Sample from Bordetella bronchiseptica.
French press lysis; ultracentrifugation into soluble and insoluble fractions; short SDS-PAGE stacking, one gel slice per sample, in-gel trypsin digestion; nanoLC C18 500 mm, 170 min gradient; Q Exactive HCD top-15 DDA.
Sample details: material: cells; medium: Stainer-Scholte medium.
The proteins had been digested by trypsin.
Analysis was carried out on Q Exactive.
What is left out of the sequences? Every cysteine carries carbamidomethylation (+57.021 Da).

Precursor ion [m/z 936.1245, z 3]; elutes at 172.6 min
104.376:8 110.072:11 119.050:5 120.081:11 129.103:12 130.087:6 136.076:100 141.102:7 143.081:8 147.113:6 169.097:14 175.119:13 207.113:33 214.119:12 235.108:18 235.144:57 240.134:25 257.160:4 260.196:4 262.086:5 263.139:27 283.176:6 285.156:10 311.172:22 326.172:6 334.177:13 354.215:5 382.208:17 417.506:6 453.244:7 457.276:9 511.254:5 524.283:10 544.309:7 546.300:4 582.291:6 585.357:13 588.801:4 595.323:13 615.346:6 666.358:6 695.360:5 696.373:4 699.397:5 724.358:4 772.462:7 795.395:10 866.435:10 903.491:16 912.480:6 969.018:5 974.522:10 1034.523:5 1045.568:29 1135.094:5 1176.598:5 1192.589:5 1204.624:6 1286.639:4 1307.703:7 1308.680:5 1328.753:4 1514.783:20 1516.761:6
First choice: AYSTDSNMLGATHEAKDLELLNSGIR
P(correct): 90%
Could also be: none close
Modified residues: none; Formula: C118H192N34O43S; Calculated monoisotopic mass: 2805.3603 Da; Mass error: -3.1 ppm; Backbone bonds with an ion: 9 of 25; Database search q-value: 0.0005; Protein's organism: Bordetella bronchiseptica; Order not fixed by the main ion series: A1-Y2, S3-T4, S6-M8, G10-E14, A15-E19, N22-I25
Matched peaks: 110.072 is immonium H | 136.076 is immonium Y | 175.119 is y(1) | 207.113 is a(2) | 235.108 is b(2) | 546.300 is y(5) | 772.462 is y(7) | 903.491 is y(17)-18^2 | 912.480 is y(17)^2 | 969.018 is y(18)^2 | 1135.094 is y(21)^2 | 1192.589 is y(22)^2 | 1286.639 is y(24)^2 | 1328.753 is y(12)